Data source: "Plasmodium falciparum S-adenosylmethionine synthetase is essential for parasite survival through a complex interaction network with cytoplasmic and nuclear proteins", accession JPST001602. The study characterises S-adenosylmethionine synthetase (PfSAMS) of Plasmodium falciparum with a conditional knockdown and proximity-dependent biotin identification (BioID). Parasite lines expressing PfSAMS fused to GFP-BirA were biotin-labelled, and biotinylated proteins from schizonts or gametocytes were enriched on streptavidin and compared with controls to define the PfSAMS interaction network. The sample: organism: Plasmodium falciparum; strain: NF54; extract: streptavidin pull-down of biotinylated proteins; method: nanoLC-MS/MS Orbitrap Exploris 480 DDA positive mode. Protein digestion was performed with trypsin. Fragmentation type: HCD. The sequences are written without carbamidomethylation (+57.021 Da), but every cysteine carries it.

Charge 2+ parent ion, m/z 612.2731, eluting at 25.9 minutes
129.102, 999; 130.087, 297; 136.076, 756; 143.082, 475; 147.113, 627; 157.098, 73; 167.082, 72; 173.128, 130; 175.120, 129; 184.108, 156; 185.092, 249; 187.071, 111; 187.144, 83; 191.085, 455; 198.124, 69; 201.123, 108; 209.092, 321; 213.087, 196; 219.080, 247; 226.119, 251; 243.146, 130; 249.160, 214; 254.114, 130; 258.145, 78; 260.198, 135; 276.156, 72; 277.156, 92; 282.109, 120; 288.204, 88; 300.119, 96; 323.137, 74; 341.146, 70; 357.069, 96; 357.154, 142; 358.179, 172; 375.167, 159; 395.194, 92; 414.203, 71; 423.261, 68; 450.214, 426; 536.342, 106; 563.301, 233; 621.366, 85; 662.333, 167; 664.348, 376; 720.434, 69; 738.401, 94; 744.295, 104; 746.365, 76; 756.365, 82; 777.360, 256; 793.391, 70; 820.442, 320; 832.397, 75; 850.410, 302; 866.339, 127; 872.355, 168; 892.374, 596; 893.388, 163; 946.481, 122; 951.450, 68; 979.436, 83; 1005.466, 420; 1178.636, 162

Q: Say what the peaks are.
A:
* 175.120 = y1 +R
* 288.204 = y2 +I
* 662.333 = y5 +NME
* 777.360 = y6 +D
* 892.374 = y7 +D
* 1005.466 = y8 +I
* 219.080 = b2 +SM
* 191.085 = a2

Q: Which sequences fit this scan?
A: SMIDDNMEIR
Confidence: 0.99